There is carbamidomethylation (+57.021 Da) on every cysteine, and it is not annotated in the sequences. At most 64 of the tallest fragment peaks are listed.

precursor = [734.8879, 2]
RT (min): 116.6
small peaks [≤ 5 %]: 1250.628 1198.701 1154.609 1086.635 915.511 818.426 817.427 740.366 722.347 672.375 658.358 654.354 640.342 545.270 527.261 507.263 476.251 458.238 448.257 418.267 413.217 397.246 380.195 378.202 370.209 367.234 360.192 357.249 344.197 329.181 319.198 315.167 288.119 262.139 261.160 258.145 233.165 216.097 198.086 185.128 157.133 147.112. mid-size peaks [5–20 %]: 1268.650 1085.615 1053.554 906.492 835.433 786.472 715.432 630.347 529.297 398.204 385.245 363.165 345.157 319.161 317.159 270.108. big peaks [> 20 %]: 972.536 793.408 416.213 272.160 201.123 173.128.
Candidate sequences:
#1 SIGGTFIYTLPGDK 50%
#2 SIGGTFIYTIPGDK 50%
Precursor neutral mass: 1467.761 Da
What each peak is for the first candidate: y1+ at 147.112 | a2+ at 173.128 | internal GGT-H2O at 198.086 | b2+ at 201.123 | internal GGT at 216.097 | internal FI-CO at 233.165 | b3+ at 258.145 | internal FI at 261.160 | y2+ at 262.139 | internal PGD at 270.108 | b4+ at 315.167 | y3+ at 319.161 | internal IGGT at 329.181 | internal IYT-H2O at 360.192 | internal GGTF at 363.165 | internal IYT at 378.202 | b5-H2O+ at 398.204 | b5+ at 416.213 | y5+ at 529.297 | b6-H2O+ at 545.270 | y6+ at 630.347 | b7-H2O+ at 658.358 | y7+ at 793.408 | y8+ at 906.492 | b10+ at 1053.554 | y10+ at 1154.609 | y12+ at 1268.650
Probable co-eluting peptide: SIALIGEAPSIVATK, 2+, precursor 735.43. Ions: b3+ at 272.160 | y3+ at 319.198 | b4+ at 385.245 | y4+ at 418.267 | y7+ at 715.432 | y8+ at 786.472 | y9+ at 915.511 | y10+ at 972.536 | y11+ at 1085.615 | y12+ at 1198.701

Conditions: Sample details: organism: Bdellovibrio bacteriovorus; material: cells; extract: whole cell extract; method: Q Exactive, HCD, 120 min gradient. The digestion used trypsin. The data were collected using HCD fragmentation.